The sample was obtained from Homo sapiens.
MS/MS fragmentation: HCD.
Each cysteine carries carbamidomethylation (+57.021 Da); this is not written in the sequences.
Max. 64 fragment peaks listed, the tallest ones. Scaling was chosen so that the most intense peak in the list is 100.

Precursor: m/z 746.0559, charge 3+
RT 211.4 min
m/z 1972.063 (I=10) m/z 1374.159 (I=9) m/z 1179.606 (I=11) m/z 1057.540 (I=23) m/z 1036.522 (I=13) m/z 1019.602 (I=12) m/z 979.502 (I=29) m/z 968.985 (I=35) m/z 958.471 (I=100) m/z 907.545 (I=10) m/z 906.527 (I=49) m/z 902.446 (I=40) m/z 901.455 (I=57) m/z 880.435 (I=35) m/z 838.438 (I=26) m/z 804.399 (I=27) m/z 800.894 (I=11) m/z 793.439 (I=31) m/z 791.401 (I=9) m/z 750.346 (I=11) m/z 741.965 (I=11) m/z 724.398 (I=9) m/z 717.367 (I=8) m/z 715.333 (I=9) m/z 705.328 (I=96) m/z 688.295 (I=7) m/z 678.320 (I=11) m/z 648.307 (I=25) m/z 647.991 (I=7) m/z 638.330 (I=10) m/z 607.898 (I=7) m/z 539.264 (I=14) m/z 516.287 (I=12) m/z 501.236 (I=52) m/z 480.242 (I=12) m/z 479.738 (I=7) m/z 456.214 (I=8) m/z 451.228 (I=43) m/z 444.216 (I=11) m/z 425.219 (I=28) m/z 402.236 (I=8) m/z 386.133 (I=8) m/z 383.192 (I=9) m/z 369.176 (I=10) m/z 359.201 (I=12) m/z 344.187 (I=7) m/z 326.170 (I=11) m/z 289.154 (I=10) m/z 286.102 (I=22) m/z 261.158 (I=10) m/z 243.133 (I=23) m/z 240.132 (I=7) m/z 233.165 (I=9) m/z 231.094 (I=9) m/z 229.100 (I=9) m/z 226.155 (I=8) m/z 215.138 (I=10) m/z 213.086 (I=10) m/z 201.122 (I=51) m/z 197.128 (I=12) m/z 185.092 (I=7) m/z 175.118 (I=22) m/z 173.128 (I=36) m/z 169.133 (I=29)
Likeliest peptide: TVVPPMVGGPPFVGPVGFGPGDR
Chance of being right: 99%
Monoisotopic mass: 2235.1510 Da
Source protein: RNA-binding protein 42 (RBM42, Q9BTD8)
Protein positions: 108-130
Order taken from the database: T1-V2, P4-V7, P10-F12, P20-D22
Ions assigned: y1 +R (175.118), y4 +PGD (444.216), y5 +G (501.236), y6 +F (648.307), y7 +G (705.328), y8 +V (804.399), y9 +P (901.455), y9^2 (451.228), y10 +G (958.471), y10^2 (479.738), y11 +V (1057.540), y20^2 (968.985), b2 +TV (201.122), b7 (724.398), b9 +GG (838.438), b12 +PPF (1179.606), y7-17 (688.295), a2 (173.128), VP-28 internal (169.133), VP internal (197.128), PM internal (229.100), VPPM internal (425.219), PPMVGG internal (539.264)